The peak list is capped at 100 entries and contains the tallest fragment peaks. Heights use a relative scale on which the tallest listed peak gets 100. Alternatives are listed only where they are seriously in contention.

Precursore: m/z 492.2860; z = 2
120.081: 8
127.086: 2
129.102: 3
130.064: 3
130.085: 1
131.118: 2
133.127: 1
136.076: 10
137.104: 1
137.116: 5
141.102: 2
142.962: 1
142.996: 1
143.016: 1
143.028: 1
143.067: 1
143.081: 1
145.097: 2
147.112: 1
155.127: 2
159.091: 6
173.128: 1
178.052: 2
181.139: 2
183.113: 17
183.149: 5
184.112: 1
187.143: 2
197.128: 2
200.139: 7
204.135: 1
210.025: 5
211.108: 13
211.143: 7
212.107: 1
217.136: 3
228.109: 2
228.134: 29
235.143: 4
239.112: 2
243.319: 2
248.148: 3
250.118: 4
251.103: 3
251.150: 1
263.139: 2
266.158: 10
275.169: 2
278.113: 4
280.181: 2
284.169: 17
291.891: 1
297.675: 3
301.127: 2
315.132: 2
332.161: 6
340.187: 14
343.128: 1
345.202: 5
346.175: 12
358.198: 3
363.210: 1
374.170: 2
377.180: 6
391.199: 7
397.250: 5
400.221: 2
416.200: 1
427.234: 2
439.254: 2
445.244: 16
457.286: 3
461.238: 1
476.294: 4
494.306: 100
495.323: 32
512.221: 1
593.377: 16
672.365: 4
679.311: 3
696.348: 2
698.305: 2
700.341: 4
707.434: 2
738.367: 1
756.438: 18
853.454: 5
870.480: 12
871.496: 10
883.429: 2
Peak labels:
m/z 155.13: y1 +K(+8.01)
m/z 284.17: y2 +E
m/z 397.25: y3 +L
m/z 494.31: y4 +P
m/z 593.38: y5 +V
m/z 756.44: y6 +Y
m/z 870.48: y7 +N
m/z 228.13: b2 +LN
m/z 391.20: b3 +Y
m/z 137.12: y1-H2O
m/z 266.16: y2-H2O
m/z 476.29: y4-H2O
m/z 853.45: y7-NH3
m/z 427.23: y7-NH3++
m/z 211.11: b2-NH3
m/z 374.17: b3-NH3
m/z 200.14: a2
m/z 183.15: internal PL-CO
m/z 197.13: internal VP
m/z 211.14: internal PL
m/z 235.14: internal YV-CO
m/z 250.12: internal NY-CO
m/z 263.14: internal YV
m/z 278.11: internal NY
m/z 340.19: internal PLE
m/z 377.18: internal NYV
m/z 439.25: internal VPLE
m/z 136.08: imm. Y
Top hit: LNYVPLEK(+8.01)
Conf.: very strong
Mods: a heavy SILAC label on K8; Chemical formula: C40[13C]6H74N8[15N]2O13; Theoretical neutral mass: 982.5579 Da; Bonds covered: 7 of 7; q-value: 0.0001; Protein: Probable ATP-dependent RNA helicase DDX46 (DDX46, Q7L014); Residues: 908-915; Measured neutral mass: 982.557 Da; Residues the ladder does not order: none

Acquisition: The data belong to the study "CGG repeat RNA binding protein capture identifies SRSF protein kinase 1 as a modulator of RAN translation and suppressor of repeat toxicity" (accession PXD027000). Biological source: Homo sapiens. Experimental condition: strain: HEK293T; material: cells; extract: FLAG pull-down of PP7-tagged RNA. Digestion enzyme: trypsin. Peptides were fragmented with HCD and the spectra were recorded on Orbitrap Fusion.